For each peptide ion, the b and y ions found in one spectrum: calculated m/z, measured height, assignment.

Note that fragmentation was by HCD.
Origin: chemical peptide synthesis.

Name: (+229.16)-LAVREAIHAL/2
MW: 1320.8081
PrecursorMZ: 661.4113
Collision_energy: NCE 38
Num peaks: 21
132.102 20 y1+
203.139 30 y2+
340.198 270 y3+
343.254 130 b1+
399.755 50 b5++
414.291 80 b2+
435.274 130 b6++
453.282 20 y4+
491.816 160 b7++
513.360 60 b3+
524.319 20 y5+
560.345 999 b8++
595.864 410 b9++
669.461 20 b4+
798.503 30 b5+
809.463 20 y7+
869.541 80 b6+
908.531 30 y8+
979.568 120 y9+
982.625 160 b7+
1119.684 20 b8+

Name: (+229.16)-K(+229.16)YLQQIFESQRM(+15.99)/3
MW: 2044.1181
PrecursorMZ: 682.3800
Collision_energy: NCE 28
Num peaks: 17
166.053 300 y1+
294.218 90 b1++
375.749 200 b2++
432.291 599 b3++
496.321 619 b4++
537.245 250 y4+
560.350 999 b5++
587.428 70 b1+
616.892 939 b6++
666.288 100 y5+
690.426 260 b7++
754.948 410 b8++
798.464 110 b9++
813.356 340 y6+
926.440 140 y7+
940.543 90 b11++
1054.499 110 y8+

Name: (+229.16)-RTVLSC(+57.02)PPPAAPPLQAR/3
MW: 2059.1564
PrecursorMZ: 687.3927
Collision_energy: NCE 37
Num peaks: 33
175.119 190 y1+
244.163 50 b2++
246.156 30 y2+
292.679 40 y5++
293.697 40 b3++
341.206 130 y6++
350.239 50 b4++
374.215 30 y3+
386.271 40 b1+
393.755 100 b5++
460.769 90 y9++
473.771 470 b6++
487.299 40 y4+
509.296 220 y10++
522.297 390 b7++
557.822 20 y11++
570.823 140 b8++
584.352 220 y5+
586.387 40 b3+
619.350 60 b9++
654.868 70 b10++
681.404 569 y6+
690.387 40 b11++
699.471 50 b4+
752.441 200 y7+
786.503 120 b5+
823.478 250 y8+
920.531 999 y9+
946.534 180 b6+
1017.584 559 y10+
1043.587 20 b7+
1114.637 130 y11+
1379.767 30 b11+

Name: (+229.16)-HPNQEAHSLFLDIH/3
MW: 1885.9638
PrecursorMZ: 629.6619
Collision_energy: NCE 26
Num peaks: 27
156.077 693 y1+
269.161 435 y2+
289.666 16 b3++
353.695 48 b4++
367.229 145 b1+
384.188 32 y3+
418.217 113 b5++
453.735 97 b6++
491.261 64 y8++
497.272 32 y4+
522.265 145 b7++
526.780 48 y9++
565.781 177 b8++
578.325 32 b3+
622.323 113 b9++
644.340 48 y5+
695.857 145 b10++
706.383 16 b4+
752.399 64 b11++
757.424 48 y6+
760.878 48 y13++
809.912 999 b12++
835.426 64 b5+
844.456 97 y7+
866.454 129 b13++
906.463 129 b6+
981.515 32 y8+

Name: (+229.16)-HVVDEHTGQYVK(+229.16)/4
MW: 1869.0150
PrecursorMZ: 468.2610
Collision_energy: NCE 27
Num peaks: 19
233.652 30 b2++
238.176 40 y2++
367.229 110 b1+
368.859 30 b8+++
376.276 999 y1+
411.546 170 b9+++
465.900 40 b10+++
466.298 90 b2+
473.751 60 b6++
475.344 320 y2+
524.275 40 b7++
552.785 100 b8++
616.815 669 b9++
638.407 100 y3+
653.335 50 y9++
680.393 50 b4+
698.346 330 b10++
702.870 60 y10++
809.435 60 b5+

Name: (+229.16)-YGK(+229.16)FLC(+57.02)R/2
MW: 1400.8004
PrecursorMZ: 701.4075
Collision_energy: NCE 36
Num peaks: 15
175.119 999 y1+
335.150 160 y2+
393.234 310 b1+
448.234 120 y3+
450.255 80 b2+
477.794 210 b4++
505.294 190 y6++
534.336 370 b5++
595.302 140 y4+
614.352 370 b6++
807.513 200 b3+
952.560 60 y5+
954.581 180 b4+
1009.581 569 y6+
1067.665 190 b5+

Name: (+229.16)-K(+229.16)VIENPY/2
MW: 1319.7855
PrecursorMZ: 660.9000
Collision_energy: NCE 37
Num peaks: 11
182.081 20 y1+
279.134 869 y2+
393.177 50 y3+
464.815 719 b4++
521.837 999 b5++
570.363 130 b6++
587.428 190 b1+
686.497 160 b2+
799.581 120 b3+
928.623 170 b4+
1042.666 260 b5+

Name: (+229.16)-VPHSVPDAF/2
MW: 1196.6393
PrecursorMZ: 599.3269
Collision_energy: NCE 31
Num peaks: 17
166.086 70 y1+
237.123 80 y2+
325.695 420 b4++
329.239 260 b1+
352.150 50 y3+
375.229 210 b5++
423.755 20 b6++
426.291 20 b2+
449.203 839 y4+
481.269 250 b7++
516.787 140 b8++
548.271 50 y5+
563.350 170 b3+
650.382 619 b4+
749.451 999 b5+
869.415 20 y8+
961.530 30 b7+

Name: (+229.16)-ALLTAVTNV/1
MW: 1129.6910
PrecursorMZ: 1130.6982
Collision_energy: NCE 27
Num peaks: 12
301.207 80 b1+
333.177 20 y3+
414.291 200 b2+
527.375 380 b3+
604.330 10 y6+
628.423 370 b4+
699.460 629 b5+
717.414 10 y7+
798.529 999 b6+
830.498 10 y8+
899.576 380 b7+
1013.619 170 b8+

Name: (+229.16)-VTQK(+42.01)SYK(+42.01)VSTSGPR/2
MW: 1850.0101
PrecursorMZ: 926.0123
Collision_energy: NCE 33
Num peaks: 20
175.119 80 y1+
272.172 70 y2+
329.193 90 y3+
329.239 999 b1+
416.225 80 y4+
430.286 290 b2+
517.273 70 y5+
558.345 230 b3+
604.305 170 y6+
703.373 140 y7+
728.450 160 b4+
815.482 120 b5+
873.479 100 y8+
978.546 90 b6+
1036.542 80 y9+
1123.574 160 y10+
1148.651 100 b7+
1247.720 70 b8+
1293.680 70 y11+
1522.786 60 y13+

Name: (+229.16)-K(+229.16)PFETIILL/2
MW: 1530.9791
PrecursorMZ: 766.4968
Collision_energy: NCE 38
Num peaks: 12
245.186 50 y2+
480.800 210 b4++
531.323 949 b5++
587.428 110 b1+
587.865 999 b6++
644.407 440 b7++
700.950 60 b8++
701.444 30 y6+
960.592 40 b4+
1061.640 90 b5+
1174.724 70 b6+
1287.808 20 b7+

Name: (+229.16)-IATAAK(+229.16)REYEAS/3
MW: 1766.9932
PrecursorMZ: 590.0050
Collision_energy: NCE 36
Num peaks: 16
106.050 189 y1+
177.087 224 y2+
306.130 17 y3+
343.254 534 b1+
414.291 276 b2+
507.839 500 b6++
515.339 224 b3+
556.301 34 y7++
585.890 69 b7++
586.376 362 b4+
591.819 69 y8++
627.338 103 y9++
657.413 103 b5+
677.862 207 y10++
713.380 999 y11++
796.464 172 b10++

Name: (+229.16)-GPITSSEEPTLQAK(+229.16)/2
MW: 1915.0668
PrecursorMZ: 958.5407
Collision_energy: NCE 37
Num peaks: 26
287.192 609 b1+
376.276 779 y1+
384.244 160 b2+
447.313 749 y2+
497.328 569 b3+
575.371 539 y3+
598.376 450 b4+
685.408 270 b5+
688.456 270 y4+
772.440 210 b6+
789.503 80 y5+
886.556 999 y6+
901.483 529 b7+
1015.599 180 y7+
1030.525 829 b8+
1127.578 70 b9+
1144.641 80 y8+
1228.626 180 b10+
1231.673 120 y9+
1318.705 140 y10+
1341.710 120 b11+
1419.753 130 y11+
1469.769 120 b12+
1532.837 20 y12+
1540.806 60 b13+
1629.890 50 y13+

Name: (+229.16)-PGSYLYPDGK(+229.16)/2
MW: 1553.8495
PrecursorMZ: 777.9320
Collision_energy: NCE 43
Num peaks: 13
327.223 20 b1+
376.276 140 y1+
384.244 210 b2+
433.297 999 y2+
471.276 569 b3+
548.324 90 y3+
634.340 599 b4+
645.377 460 y4+
747.424 290 b5+
808.440 90 y5+
910.487 70 b6+
921.524 20 y6+
1122.567 20 b8+